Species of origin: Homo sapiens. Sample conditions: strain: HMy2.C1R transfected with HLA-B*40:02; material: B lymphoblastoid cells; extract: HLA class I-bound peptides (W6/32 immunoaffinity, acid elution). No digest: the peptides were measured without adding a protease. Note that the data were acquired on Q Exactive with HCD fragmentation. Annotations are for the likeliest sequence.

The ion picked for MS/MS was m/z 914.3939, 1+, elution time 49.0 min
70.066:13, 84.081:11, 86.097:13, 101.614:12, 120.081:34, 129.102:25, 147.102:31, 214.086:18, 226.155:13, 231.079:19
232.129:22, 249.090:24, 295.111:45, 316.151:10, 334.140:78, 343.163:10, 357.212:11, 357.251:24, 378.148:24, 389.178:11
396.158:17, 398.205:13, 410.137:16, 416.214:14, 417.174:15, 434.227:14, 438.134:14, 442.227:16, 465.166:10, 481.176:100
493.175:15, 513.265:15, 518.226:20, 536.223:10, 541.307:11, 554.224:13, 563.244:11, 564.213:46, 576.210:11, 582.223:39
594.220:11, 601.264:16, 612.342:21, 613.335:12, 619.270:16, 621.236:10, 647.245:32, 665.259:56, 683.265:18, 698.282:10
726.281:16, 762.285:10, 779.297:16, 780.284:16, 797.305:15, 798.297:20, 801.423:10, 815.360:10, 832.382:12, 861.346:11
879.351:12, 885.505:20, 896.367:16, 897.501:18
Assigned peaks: 232.129: y2 +NV, 434.227: y4 +TT, 334.140: b3 +ADF, 481.176: b4 +M(ox), 582.223: b5 +T, 683.265: b6 +T, 416.214: y4-H2O, 563.244: y5-H2O, 417.174: b4-CH4SO, 518.226: b5-CH4SO, 564.213: b5-H2O, 619.270: b6-CH4SO, 665.259: b6-H2O, 779.297: b7-H2O, 780.284: b7-NH3, 554.224: a5, 378.148: internal FM(ox)T-H2O, 396.158: internal FM(ox)T, 410.137: internal DFM(ox), 120.081: F immonium
Leading candidate: ADFM(ox)TTNV
Probability correct: 0.99
Other possibilities: none in contention
PTMs: oxidation on M4 | Calculated mass: 913.3851 Da | Matched intensity: 46% | Backbone bonds with an ion: 4 of 7 | Source protein: Alpha-adducin (ADD1, P35611) | Organism: Homo sapiens | Precursor neutral mass: 913.387 Da | Order taken from the database: A1-F3, N7-V8